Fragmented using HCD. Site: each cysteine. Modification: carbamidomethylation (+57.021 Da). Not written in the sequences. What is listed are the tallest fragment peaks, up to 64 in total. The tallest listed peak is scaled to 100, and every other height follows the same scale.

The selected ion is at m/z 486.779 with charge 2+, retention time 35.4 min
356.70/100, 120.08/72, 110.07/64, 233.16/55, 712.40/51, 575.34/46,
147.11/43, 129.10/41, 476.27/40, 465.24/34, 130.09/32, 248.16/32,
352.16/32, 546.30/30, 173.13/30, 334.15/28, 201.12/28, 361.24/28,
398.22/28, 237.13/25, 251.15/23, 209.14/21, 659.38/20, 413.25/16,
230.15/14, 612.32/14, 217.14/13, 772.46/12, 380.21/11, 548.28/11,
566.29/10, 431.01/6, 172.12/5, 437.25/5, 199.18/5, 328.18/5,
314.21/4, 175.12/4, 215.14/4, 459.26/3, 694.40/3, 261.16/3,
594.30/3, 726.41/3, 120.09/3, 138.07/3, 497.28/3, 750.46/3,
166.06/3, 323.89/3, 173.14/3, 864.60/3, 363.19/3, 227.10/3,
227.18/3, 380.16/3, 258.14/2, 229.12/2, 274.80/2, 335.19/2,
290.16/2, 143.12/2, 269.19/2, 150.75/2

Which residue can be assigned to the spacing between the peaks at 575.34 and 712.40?
Spacing 137.06 -> histidine (H), residue mass 137.06.

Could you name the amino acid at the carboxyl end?
Lysine, i.e. K.

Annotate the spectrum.
110.07 immonium H, 120.08 immonium F, 129.10 y(1)-H2O, 130.09 y(1)-NH3, 147.11 y(1), 201.12 DI-CO internal, 209.14 HV-CO internal, 215.14 IT internal, 229.12 DI internal, 230.15 y(2)-H2O, 233.16 a(2), 237.13 HV internal, 248.16 y(2), 251.15 LH internal, 261.16 b(2), 328.18 VDI internal, 352.16 HVD internal, 356.70 y(6)++, 361.24 y(3), 380.21 b(3)-H2O, 398.22 b(3), 413.25 y(7)++, 465.24 LHVD internal, 476.27 y(4), 497.28 b(4), 575.34 y(5), 594.30 b(5)-H2O, 612.32 b(5), 712.40 y(6)

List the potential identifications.
FLHVDITK
Certainty: 0.99